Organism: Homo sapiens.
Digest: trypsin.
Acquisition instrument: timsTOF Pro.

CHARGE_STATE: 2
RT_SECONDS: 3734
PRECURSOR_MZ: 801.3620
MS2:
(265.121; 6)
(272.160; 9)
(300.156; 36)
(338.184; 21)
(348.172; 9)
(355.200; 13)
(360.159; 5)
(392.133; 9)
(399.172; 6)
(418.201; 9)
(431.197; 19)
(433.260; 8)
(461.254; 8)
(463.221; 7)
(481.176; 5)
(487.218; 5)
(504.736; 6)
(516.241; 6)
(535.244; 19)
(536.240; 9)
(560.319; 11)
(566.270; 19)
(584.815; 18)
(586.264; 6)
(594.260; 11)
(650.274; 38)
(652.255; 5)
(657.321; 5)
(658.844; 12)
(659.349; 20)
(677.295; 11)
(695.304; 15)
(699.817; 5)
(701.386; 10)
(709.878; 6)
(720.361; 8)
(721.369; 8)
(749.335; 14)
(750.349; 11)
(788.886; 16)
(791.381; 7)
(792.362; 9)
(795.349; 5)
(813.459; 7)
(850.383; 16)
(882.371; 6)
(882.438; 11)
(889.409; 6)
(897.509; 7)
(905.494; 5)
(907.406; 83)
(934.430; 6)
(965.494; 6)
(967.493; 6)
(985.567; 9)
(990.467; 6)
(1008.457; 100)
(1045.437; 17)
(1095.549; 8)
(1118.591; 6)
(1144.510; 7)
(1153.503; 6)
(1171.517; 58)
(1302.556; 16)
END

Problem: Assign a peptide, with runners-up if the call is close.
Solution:
1) ADIMYTGTVDC[Propionamide]WR (0.99)

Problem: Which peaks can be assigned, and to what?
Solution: y3 +C[Propionamide]WR (535.244); y4 +D (650.274); y5 +V (749.335); y6 +T (850.383); y7 +G (907.406); y8 +T (1008.457); y8^2+ (504.736); y9 +Y (1171.517); y9^2+ (586.264); y10 +M (1302.556); b3 +ADI (300.156); b4 +M (431.197); b5 +Y (594.260); b6 +T (695.304); y7-H2O (889.409); y9-H2O (1153.503); y11-NH3^2+ (699.817); b6-H2O (677.295); b9-H2O (934.430); a3 (272.160); parent-H2O^2+ (792.362); internal DIM (360.159)

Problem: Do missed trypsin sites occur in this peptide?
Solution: None present.

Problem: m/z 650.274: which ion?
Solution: m/z 650.274 represents y4, namely the last 4 residues (DCWR), charge 1+.